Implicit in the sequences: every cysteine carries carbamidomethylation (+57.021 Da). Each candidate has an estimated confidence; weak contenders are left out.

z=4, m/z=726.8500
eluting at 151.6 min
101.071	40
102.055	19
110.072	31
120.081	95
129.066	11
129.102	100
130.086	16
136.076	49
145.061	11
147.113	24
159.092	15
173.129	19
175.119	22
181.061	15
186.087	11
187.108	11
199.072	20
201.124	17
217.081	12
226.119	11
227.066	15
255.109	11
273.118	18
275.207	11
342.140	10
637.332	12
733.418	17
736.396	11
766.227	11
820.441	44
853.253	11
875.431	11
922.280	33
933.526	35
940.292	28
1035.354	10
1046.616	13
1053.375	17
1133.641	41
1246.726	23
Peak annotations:
y1: 147.113
y2: 275.207
y7: 820.441
y8: 933.526
y9: 1046.616
y10: 1133.641
y11: 1246.726
y1-H2O: 129.102
y1-NH3: 130.086
b2-H2O: 227.066
b7-H2O: 766.227
b8-H2O: 853.253
b9-H2O: 940.292
b10-H2O: 1053.375
a1: 102.055
a2: 217.081
int. QSG-H2O: 255.109
int. QSG: 273.118
Q immonium: 101.071
H immonium: 110.072
Top hit: EDDDGDHSSLQSGQSVISLLSSEELKK via the M+1 peak 90%
Modifications: none
Theoretical neutral mass: 2902.3680 Da
Explained intensity: 56%
Protein's organism: Homo sapiens

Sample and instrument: The sample was sourced from Homo sapiens. The peptides result from digestion with trypsin. Which fragmentation method? HCD.